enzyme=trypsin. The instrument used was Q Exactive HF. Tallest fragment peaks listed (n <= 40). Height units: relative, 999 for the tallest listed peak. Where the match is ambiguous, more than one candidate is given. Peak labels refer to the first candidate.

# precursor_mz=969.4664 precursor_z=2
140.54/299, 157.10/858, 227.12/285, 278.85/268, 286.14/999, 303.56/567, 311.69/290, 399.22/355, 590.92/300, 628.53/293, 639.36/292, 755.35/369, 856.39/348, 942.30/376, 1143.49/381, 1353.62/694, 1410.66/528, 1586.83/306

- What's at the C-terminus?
  Residue: histidine (H).

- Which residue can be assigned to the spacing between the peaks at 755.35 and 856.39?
  Between the peaks lies a gap of 101.04, matching threonine (T), for which the residue mass is 101.05.

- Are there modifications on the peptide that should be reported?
  No, none to report.

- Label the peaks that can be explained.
  227.12 -> y2 +AH, 755.35 -> y6, 856.39 -> y7 +T, 1143.49 -> y10 +SAE, 1410.66 -> y13 +GPL, 157.10 -> b2 +GV, 286.14 -> b3 +E, 399.22 -> b4 +I

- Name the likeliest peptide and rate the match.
  - GVEIEGPLSAETNWDIAH	firm, 99%

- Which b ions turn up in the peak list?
  b2, b3 and b4.

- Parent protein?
  Proteasome subunit beta type-4 (PSMB4, Q3T108), residues 241 to 258.